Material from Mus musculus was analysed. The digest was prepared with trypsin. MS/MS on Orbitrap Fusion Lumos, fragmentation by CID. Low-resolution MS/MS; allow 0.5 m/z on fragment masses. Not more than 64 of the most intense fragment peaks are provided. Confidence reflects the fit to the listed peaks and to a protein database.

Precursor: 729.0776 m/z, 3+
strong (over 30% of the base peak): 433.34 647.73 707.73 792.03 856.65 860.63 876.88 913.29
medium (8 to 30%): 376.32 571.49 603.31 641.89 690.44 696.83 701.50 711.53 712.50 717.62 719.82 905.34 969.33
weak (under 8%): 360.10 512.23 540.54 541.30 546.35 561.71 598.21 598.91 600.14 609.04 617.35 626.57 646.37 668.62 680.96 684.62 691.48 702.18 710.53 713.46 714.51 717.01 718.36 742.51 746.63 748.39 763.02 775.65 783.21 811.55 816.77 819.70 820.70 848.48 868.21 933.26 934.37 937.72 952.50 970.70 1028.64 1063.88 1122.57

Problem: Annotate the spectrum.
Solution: [(376.32, "y1"), (433.34, "y2"), (546.35, "y3"), (603.31, "y4"), (848.48, "y6"), (617.35, "y10²⁺"), (860.63, "y14²⁺"), (952.50, "b8"), (1122.57, "b10"), (792.03, "b14²⁺"), (876.88, "b16²⁺"), (905.34, "b17²⁺"), (717.62, "b13-H2O²⁺")]

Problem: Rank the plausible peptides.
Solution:
1. VRPLNC[+57.0215]IVAVSQNMGIGK[+229.1629], 99%

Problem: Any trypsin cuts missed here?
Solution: None were missed.

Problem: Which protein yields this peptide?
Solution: Dihydrofolate reductase (Dhfr, P00375), residues 2 to 19.

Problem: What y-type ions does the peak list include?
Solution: y1, y2, y3, y4, y6, y10 and y14.